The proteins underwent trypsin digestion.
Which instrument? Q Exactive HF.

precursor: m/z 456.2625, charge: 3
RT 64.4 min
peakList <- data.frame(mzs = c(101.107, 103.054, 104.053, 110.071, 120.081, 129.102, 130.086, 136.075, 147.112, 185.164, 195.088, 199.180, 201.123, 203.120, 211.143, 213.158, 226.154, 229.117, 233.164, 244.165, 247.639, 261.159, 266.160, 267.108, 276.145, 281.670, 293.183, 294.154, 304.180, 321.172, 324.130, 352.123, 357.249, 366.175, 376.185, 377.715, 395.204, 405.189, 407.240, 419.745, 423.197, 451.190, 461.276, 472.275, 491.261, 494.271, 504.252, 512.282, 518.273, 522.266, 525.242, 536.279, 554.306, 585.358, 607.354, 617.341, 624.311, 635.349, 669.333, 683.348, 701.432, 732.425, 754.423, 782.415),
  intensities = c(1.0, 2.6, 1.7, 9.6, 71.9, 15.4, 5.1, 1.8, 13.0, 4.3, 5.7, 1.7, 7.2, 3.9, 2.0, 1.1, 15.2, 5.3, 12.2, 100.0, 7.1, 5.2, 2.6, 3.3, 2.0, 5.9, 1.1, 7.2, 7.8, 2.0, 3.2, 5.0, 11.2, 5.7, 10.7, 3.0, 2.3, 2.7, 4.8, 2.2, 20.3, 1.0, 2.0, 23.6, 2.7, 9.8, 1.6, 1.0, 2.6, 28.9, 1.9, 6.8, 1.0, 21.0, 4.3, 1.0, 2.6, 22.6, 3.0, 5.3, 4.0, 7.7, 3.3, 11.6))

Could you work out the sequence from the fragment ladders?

The precursor ion at m/z 456.2625 carries charge 3+, so its neutral mass is 1365.766 Da.

From the C-terminus, the y series, with water plus one proton (19.018) as its origin:
y1 147.112: +128.094 = K
y2 244.165: +97.053 = P
y3 357.249: +113.084 = L/I
y4 472.275: +115.026 = D
y5 585.358: +113.083 = L/I
y6 732.425: +147.067 = F
Whole peptide (MH+) minus the last y ion: 634.35 = a gap, not read here

In the b series, reading runs from the N-terminus and begins at a proton (1.007):
b2 229.117: +228.110 = a gap that may be D + L/I, or E + V, or M + P (this step gives no order)
b3 366.175: +137.058 = H
b4 423.197: +57.022 = G
b5 522.266: +99.069 = V
b6 635.349: +113.083 = L/I
b7 782.415: +147.066 = F

These singly charged ions give only part of the sequence: (228.110 Da)HGVLFLDLPK. I and L are not distinguished.

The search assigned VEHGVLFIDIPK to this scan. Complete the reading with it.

228.110 = VE (calculated 228.111)
Its calculated mass is 1365.766 Da, and the precursor gives 1365.766.

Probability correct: 0.99
Ion assignments: 147.112 is y1, 244.165 is y2, 357.249 is y3, 472.275 is y4, 585.358 is y5, 293.183 is y5^2, 732.425 is y6, 229.117 is b2, 366.175 is b3, 423.197 is b4, 522.266 is b5, 635.349 is b6, 782.415 is b7, 129.102 is y1-H2O, 130.086 is y1-NH3, 226.154 is y2-H2O, 405.189 is b4-H2O, 504.252 is b5-H2O, 617.341 is b6-H2O, 201.123 is a2, 395.204 is a4, 494.271 is a5, 607.354 is a6, 754.423 is a7, 185.164 is internal VL-CO, 195.088 is internal HG, 211.143 is internal IP, 213.158 is internal VL, 233.164 is internal LF-CO, 261.159 is internal LF, 267.108 is internal EH, 294.154 is internal HGV, 324.130 is internal EHG, 376.185 is internal FID, 407.240 is internal HGVL, 101.107 is immonium K, 110.071 is immonium H, 120.081 is immonium F